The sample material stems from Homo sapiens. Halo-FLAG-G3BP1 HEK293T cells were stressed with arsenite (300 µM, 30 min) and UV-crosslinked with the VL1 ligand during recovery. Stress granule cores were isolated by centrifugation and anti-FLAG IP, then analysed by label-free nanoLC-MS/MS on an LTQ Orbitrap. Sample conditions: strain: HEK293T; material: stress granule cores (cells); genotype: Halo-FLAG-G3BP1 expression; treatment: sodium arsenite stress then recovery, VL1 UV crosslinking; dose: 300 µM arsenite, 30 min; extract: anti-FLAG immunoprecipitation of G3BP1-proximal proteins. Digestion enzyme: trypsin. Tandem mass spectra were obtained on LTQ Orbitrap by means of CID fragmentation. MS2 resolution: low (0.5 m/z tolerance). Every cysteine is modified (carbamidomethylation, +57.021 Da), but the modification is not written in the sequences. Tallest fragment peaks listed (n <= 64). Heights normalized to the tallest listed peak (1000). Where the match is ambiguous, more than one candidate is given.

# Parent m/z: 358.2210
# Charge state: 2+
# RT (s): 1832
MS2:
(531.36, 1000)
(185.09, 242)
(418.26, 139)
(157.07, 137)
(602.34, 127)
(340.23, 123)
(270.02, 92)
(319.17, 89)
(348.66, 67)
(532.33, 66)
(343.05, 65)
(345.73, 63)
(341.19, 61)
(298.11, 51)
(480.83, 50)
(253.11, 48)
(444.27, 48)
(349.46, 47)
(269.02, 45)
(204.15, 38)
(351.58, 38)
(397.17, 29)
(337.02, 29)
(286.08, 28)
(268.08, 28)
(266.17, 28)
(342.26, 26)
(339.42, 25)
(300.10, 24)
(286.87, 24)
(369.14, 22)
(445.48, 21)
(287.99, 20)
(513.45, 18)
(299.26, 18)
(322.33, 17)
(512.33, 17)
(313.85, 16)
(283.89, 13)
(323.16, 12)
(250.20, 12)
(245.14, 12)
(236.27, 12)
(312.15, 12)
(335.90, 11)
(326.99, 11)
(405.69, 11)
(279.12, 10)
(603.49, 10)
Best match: LALVN[Deamidated]GK [very high]
PTMs: deamidation on N5
Molecular formula: C32H58N8O10
Mass error: -0.2 ppm
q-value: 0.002
From protein: Enhancer of mRNA-decapping protein 4 (EDC4, Q6P2E9)
Taxon: Homo sapiens
Precursor neutral mass: 714.427 Da
Assigned peaks: 157.07 -> a2 | 185.09 -> b2 | 204.15 -> y2 | 266.17 -> y5 2+ | 298.11 -> b3 | 319.17 -> y3 | 418.26 -> y4 | 531.36 -> y5 | 532.33 -> y5 isotope | 602.34 -> y6 | 603.49 -> y6 isotope